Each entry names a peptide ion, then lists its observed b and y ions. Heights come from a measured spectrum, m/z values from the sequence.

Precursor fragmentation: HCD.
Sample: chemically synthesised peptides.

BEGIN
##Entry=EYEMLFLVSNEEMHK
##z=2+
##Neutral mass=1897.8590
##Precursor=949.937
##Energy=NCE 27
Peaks
147.113 0.05 "y1"
284.172 0.05 "y2"
293.113 0.13 "b2"
415.212 0.05 "y3"
422.156 0.39 "b3"
544.255 0.04 "y4"
553.196 0.18 "b4"
666.280 0.27 "b5"
673.842 0.05 "y11(2+)"
739.363 0.05 "y12(2+)"
787.340 0.15 "y6"
803.884 0.13 "y13(2+)"
813.349 0.28 "b6"
874.372 1.00 "y7"
926.433 0.22 "b7"
973.441 0.88 "y8"
1025.501 0.12 "b8"
1086.525 0.80 "y9"
1233.593 0.83 "y10"
1346.677 0.29 "y11"
1477.718 0.06 "y12"
END

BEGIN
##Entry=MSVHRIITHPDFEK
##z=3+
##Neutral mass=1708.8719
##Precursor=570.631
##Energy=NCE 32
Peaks
147.113 0.59 "y1"
219.080 0.11 "b2"
276.155 0.11 "y2"
306.158 0.11 "b5(2+)"
318.148 0.19 "b3"
362.700 0.19 "b6(2+)"
386.685 0.07 "y6(2+)"
419.242 0.11 "b7(2+)"
423.224 0.30 "y3"
611.308 0.15 "b5"
635.304 1.00 "y5"
644.335 0.41 "b11(2+)"
696.873 0.37 "y11(2+)"
717.869 0.15 "b12(2+)"
724.392 0.11 "b6"
746.407 0.30 "y12(2+)"
772.362 0.07 "y6"
782.390 0.33 "b13(2+)"
789.923 0.74 "y13(2+)"
837.476 0.11 "b7"
873.410 0.11 "y7"
938.524 0.19 "b8"
1075.583 0.22 "b9"
END

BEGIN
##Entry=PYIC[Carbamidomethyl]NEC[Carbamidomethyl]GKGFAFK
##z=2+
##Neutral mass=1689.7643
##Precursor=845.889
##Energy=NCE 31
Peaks
147.113 0.14 "y1"
261.123 1.00 "b2"
294.181 0.23 "y2"
365.218 0.15 "y3"
374.207 0.20 "b3"
512.287 0.06 "y4"
534.238 0.09 "b4"
569.308 0.23 "y5"
579.274 0.02 "y10(2+)"
590.250 0.02 "b10(2+)"
648.281 0.03 "b5"
659.289 0.18 "y11(2+)"
663.784 0.02 "b11(2+)"
697.403 0.05 "y6"
699.302 0.01 "b12(2+)"
715.831 0.33 "y12(2+)"
754.425 0.13 "y7"
772.837 0.02 "b13(2+)"
777.324 0.07 "b6"
797.363 0.21 "y13(2+)"
914.455 0.20 "y8"
937.354 0.03 "b7"
994.376 0.02 "b8"
1043.498 0.12 "y9"
1122.471 0.05 "b9"
1157.541 0.23 "y10"
1179.492 0.02 "b10"
1317.571 0.45 "y11"
1326.561 0.05 "b11"
1397.598 0.06 "b12"
1430.656 0.22 "y12"
1544.666 0.02 "b13"
1593.719 0.04 "y13"
END

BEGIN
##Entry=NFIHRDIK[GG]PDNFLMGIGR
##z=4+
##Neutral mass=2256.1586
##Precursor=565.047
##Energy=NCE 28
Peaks
175.119 0.02 "y1"
232.140 0.03 "y2"
262.119 0.05 "b2"
267.147 0.05 "y5(2+)"
323.689 0.02 "y6(2+)"
345.224 0.04 "y3"
375.203 0.04 "b3"
402.246 0.54 "y4"
512.262 0.01 "b4"
533.286 1.00 "y5"
537.939 0.07 "b12(3+)"
560.284 0.01 "y10(2+)"
569.809 0.02 "b8(2+)"
619.314 0.02 "b14(3+)"
628.328 0.03 "y15(3+)"
646.370 0.18 "y6"
666.023 0.03 "y16(3+)"
668.363 0.07 "b5"
675.849 0.07 "b10(2+)"
732.871 0.18 "b11(2+)"
793.439 0.04 "y7"
806.405 0.47 "b12(2+)"
862.947 0.21 "b13(2+)"
896.474 0.04 "b7"
1138.612 0.04 "b8"
END